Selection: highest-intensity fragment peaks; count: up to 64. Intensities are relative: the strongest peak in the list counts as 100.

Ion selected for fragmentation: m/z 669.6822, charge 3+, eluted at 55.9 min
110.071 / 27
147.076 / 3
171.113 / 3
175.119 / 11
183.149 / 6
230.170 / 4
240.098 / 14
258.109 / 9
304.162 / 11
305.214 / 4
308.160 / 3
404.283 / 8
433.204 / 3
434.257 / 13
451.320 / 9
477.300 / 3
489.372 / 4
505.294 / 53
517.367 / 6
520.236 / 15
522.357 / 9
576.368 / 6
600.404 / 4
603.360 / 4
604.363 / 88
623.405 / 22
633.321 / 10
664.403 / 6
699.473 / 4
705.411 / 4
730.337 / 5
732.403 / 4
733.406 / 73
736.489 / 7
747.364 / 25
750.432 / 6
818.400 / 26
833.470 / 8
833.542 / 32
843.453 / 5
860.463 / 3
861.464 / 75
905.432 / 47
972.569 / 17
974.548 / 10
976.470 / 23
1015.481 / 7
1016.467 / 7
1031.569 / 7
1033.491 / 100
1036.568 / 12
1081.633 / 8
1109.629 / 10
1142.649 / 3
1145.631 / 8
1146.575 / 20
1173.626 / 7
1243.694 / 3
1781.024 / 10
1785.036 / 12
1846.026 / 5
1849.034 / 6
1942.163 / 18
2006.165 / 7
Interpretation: (+304.21)-EAVEQLGASANLSEER, probability 99%
Elemental formula: C77[13C]7H140N22[15N]2O32 | Monoisotopic mass: 2006.0241 Da | Bond coverage: 15 of 15 | Species: Rattus norvegicus | Measured neutral mass: 2006.025 Da | Order not shown by the fragments: none
Assigned peaks: int(AV) 171.11, y(1) 175.12, int(EQ-H2O) 240.10, int(EQ) 258.11, y(2) 304.16, intact tag 305.21, y(5)-H2O²⁺ 308.16, y(3) 433.20, b(1) 434.26, a(2) 477.30, b(2) 505.29, y(4) 520.24, a(3) 576.37, b(3) 604.36, y(5) 633.32, a(4) 705.41, y(6)-NH3 730.34, b(4) 733.41, y(6) 747.36, y(7) 818.40, a(5) 833.47, b(5)-H2O 843.45, b(5) 861.46, y(8) 905.43, b(6) 974.55, y(9) 976.47, y(10)-H2O 1015.48, y(10)-NH3 1016.47, b(7) 1031.57, y(10) 1033.49, y(11) 1146.58
Likely interfering peptide: (+304.21)-VIM(+15.99)VTGDHPITAK(+304.21) [z=3] - y(1) 451.32, b(2) 517.37, y(2) 522.36, y(3) 623.41, b(3) 664.40, y(4) 736.49, y(5) 833.54, b(7) 1036.57, y(8) 1142.65, b(8) 1173.63, y(9) 1243.69

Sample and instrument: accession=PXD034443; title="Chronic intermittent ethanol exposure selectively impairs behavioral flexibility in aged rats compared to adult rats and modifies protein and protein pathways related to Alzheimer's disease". The origin of the sample is Rattus norvegicus. Digestion enzyme: trypsin. Tandem mass spectra were obtained on Q Exactive HF.